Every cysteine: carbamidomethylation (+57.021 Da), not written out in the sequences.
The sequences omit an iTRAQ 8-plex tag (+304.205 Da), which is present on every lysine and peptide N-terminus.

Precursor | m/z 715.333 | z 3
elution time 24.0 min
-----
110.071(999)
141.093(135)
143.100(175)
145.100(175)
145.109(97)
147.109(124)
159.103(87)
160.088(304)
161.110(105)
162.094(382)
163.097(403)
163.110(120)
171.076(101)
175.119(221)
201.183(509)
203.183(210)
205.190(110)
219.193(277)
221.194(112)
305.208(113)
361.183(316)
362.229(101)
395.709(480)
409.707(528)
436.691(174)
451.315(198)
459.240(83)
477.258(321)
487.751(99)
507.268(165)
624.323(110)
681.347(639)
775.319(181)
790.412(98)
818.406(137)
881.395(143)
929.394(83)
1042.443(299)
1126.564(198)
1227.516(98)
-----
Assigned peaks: y(1) 175.119, y(3) 361.183, y(7) 775.319, y(8)^2 436.691, y(9) 929.394, y(10) 1042.443, y(12) 1227.516, b(1) 362.229, b(2) 477.258, b(3) 624.323, b(4) 681.347, b(5) 818.406, b(5)^2 409.707, b(6)^2 459.240, b(7)^2 487.751, a(5) 790.412, internal P(ox)G 171.076, imm. H 110.071
Proposed peptides:
1. GDFGHVGQP(ox)GPP(ox)GEDGER [75%]
2. anything else [25%]

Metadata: The sample originates from Homo sapiens. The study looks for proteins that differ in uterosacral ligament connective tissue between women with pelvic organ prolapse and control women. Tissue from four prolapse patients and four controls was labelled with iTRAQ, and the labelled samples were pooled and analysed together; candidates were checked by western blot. Sample details: material: uterosacral ligament connective tissue. Proteins were cut into peptides with trypsin. The experiment used Q Exactive as its mass spectrometer.